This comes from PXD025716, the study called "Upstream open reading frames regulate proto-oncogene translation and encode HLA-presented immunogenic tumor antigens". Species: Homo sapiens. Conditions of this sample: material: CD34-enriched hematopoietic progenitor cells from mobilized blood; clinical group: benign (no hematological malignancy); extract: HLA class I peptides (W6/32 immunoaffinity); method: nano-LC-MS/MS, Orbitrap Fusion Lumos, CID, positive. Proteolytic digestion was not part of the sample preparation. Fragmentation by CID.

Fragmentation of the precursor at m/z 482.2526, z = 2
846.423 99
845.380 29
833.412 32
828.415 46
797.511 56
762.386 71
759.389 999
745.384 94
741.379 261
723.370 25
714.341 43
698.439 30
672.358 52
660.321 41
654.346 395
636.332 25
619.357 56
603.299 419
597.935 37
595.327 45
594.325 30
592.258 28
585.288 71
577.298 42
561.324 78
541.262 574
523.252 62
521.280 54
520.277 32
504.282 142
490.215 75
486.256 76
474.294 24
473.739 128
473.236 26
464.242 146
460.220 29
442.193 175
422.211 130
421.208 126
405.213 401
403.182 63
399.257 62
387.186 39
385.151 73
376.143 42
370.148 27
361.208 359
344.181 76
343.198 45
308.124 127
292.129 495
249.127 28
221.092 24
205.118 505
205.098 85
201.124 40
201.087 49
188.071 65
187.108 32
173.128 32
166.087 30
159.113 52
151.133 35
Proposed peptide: SLSDSLGVSV [0.99]
Modifications: none
Molecular formula: C40H70N10O17
Monoisotopic mass: 962.4920 Da
Intensity explained: 43%
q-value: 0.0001
Protein: Ras and Rab interactor 3 (RIN3, Q8TB24)
Protein positions: 533-542
Protein's organism: Homo sapiens
Observed mass: 962.491 Da
Peak annotations: [(173.13, "a2+"), (187.11, "y2-H2O+"), (201.12, "b2+"), (205.12, "y2+"), (343.20, "y4-H2O+"), (361.21, "y4+"), (403.18, "b4+"), (473.74, "parent-NH3++"), (474.29, "y5+"), (490.22, "b5+"), (561.32, "y6+"), (585.29, "b6-H2O+"), (603.30, "b6+"), (660.32, "b7+"), (741.38, "b8-H2O+"), (759.39, "b8+"), (828.42, "b9-H2O+"), (846.42, "b9+")]